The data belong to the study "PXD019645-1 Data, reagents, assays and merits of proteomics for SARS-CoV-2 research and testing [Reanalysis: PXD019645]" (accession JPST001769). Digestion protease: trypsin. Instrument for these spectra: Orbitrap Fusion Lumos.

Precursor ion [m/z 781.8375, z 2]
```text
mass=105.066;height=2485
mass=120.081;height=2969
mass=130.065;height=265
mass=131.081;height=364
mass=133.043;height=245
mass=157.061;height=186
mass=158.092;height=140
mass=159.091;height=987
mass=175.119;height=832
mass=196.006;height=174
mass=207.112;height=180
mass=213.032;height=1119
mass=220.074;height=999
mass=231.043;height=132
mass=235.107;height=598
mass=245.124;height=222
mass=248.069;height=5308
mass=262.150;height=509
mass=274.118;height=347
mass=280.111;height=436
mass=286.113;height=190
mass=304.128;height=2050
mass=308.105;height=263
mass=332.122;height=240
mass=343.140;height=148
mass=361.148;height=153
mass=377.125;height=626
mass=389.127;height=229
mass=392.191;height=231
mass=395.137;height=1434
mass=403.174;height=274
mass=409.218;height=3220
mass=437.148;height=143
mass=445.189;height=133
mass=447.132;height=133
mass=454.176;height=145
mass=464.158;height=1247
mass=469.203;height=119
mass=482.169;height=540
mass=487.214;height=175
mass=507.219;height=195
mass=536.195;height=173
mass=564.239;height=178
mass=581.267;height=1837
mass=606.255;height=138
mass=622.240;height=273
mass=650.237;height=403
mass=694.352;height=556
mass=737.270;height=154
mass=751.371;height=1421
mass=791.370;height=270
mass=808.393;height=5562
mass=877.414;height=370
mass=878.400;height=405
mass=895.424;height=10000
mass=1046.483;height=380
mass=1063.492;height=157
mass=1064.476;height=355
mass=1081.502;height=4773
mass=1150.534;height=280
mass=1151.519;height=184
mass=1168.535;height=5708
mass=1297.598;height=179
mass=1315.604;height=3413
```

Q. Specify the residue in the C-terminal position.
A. Arginine (R)

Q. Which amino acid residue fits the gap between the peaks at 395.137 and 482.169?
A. Measured gap 87.032 versus residue mass 87.032: a match to serine (S).

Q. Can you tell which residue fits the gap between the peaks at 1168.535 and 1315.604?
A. Observed 147.069, residue mass 147.068, matched to phenylalanine (F).

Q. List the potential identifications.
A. SC(+57.02)FSWSGGLGDFSR
Confidence: almost certain, 99%

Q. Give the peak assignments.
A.
Imm-F	120.081
Imm-C(cam)	133.043
y1-NH3	158.092
Imm-W	159.091
y1	175.119
int. FS-CO	207.112
a2	220.074
int. FS	235.107
y2-NH3	245.124
b2	248.069
y2	262.150
int. SW	274.118
int. C(+57.02)F-CO	280.111
int. C(+57.02)F	308.105
int. SWS-H2O	343.140
int. SWS	361.148
b3-H2O	377.125
y3-NH3	392.191
b3	395.137
y3	409.218
a4	454.176
b4-H2O	464.158
b4	482.169
y4-NH3	507.219
y5-NH3	564.239
y5	581.267
b5-H2O	650.237
y6	694.352
b6-H2O	737.270
y7	751.371
y8-NH3	791.370
y8	808.393
y9-H2O	877.414
y9-NH3	878.400
y9	895.424
y10-H2O	1063.492
y10-NH3	1064.476
y10	1081.502
y11-H2O	1150.534
y11-NH3	1151.519
y11	1168.535
y12-H2O	1297.598
y12	1315.604